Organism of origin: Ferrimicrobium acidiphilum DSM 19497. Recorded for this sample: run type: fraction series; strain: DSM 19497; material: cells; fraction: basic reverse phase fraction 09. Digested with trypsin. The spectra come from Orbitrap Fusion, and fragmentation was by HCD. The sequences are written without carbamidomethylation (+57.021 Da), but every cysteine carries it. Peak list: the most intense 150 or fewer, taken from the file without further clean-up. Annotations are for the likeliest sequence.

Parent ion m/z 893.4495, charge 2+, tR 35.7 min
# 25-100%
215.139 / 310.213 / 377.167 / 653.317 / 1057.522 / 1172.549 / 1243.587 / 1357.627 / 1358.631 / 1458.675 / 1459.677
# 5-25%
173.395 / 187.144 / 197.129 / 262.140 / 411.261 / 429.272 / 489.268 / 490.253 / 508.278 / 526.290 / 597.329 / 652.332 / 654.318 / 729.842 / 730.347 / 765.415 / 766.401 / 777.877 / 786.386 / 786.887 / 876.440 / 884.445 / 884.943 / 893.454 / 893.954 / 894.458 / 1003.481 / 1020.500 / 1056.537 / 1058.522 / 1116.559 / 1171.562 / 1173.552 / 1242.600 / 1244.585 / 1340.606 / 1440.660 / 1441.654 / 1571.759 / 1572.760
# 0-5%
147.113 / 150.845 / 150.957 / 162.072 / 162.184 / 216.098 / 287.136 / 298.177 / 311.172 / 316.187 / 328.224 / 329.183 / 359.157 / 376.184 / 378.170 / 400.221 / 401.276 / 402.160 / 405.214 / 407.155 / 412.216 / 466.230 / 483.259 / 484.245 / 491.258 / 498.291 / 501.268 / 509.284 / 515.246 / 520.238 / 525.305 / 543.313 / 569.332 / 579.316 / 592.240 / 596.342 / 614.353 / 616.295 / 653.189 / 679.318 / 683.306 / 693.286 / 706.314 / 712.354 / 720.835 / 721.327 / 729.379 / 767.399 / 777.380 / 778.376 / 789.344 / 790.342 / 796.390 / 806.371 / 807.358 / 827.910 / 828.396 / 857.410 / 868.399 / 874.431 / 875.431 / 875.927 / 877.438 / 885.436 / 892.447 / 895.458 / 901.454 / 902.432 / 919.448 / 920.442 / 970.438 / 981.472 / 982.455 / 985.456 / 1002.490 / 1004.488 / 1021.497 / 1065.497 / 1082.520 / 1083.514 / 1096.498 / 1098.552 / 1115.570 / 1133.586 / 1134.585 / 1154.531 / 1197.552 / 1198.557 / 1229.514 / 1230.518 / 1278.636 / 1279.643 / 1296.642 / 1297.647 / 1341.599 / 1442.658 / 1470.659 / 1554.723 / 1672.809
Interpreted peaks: 147.113 is y(1) +K; 262.140 is y(2) +D; 377.167 is y(3) +N(+0.98); 490.253 is y(4) +L; 653.317 is y(5) +Y; 766.401 is y(6) +I; 1057.522 is y(8) +YQ; 1172.549 is y(9) +D; 1243.587 is y(10) +A; 1357.627 is y(11) +N; 679.318 is y(11)++; 1458.675 is y(12) +T; 729.842 is y(12)++; 1571.759 is y(13) +I; 786.386 is y(13)++; 1672.809 is y(14) +T; 215.139 is b(2) +LT; 328.224 is b(3) +I; 429.272 is b(4) +T; 543.313 is b(5) +N; 614.353 is b(6) +A; 729.379 is b(7) +D; 1020.500 is b(9) +YQ; 1133.586 is b(10) +I; 1296.642 is b(11) +Y; 359.157 is y(3)-H2O; 876.440 is y(7)-H2O; 1154.531 is y(9)-H2O; 1340.606 is y(11)-NH3; 1440.660 is y(12)-H2O; 1441.654 is y(12)-NH3; 720.835 is y(12)-H2O++; 721.327 is y(12)-NH3++; 1554.723 is y(13)-NH3; 777.380 is y(13)-H2O++; 777.877 is y(13)-NH3++; 827.910 is y(14)-H2O++; 828.396 is y(14)-NH3++; 197.129 is b(2)-H2O; 310.213 is b(3)-H2O; 411.261 is b(4)-H2O; 525.305 is b(5)-H2O; 526.290 is b(5)-NH3; 596.342 is b(6)-H2O; 597.329 is b(6)-NH3; 712.354 is b(7)-NH3; 874.431 is b(8)-H2O; 1002.490 is b(9)-H2O; 1003.481 is b(9)-NH3; 1115.570 is b(10)-H2O; 1116.559 is b(10)-NH3; 1278.636 is b(11)-H2O; 187.144 is a(2); 401.276 is a(4); 884.445 is prec-H2O++; 884.943 is prec-NH3++; 893.454 is prec++; 216.098 is int TN; 287.136 is int TNA; 298.177 is int TIT-H2O; 311.172 is int ITN-H2O; 316.187 is int TIT; 329.183 is int ITN; 400.221 is int ITNA; 402.160 is int TNAD; 405.214 is int YQI; 407.155 is int DYQ; 520.238 is int DYQI; 378.170 is y(3) iso1; 491.258 is y(4) iso1; 654.318 is y(5) iso1; 730.347 is y(12)++ iso1; 767.399 is y(6) iso1; 778.376 is y(13)-NH3++ iso1; 786.887 is y(13)++ iso1; 877.438 is y(7)-H2O iso1; 893.954 is prec++ iso1; 1004.488 is b(9)-NH3 iso1; 1021.497 is b(9) iso1; 1058.522 is y(8) iso1; 1134.585 is b(10) iso1; 1173.552 is y(9) iso1; 1244.585 is y(10) iso1; 1279.643 is b(11)-H2O iso1; 1297.647 is b(11) iso1; 1341.599 is y(11)-NH3 iso1; 1358.631 is y(11) iso1; 1442.658 is y(12)-NH3 iso1; 1459.677 is y(12) iso1; 1572.760 is y(13) iso1
Call: LTITNADYQIYLN(+0.98)DK (very high)
Precursor error: +0.7 ppm
Share of listed intensity explained: 83%
Cleavages seen: 13 of 14
Protein match: D-alanyl-D-alanine carboxypeptidase (FEAC_08450, A0A0D8FWD0)
Location: 130-144
Measured neutral mass: 1784.884 Da
Order taken from the database: Y8-Q9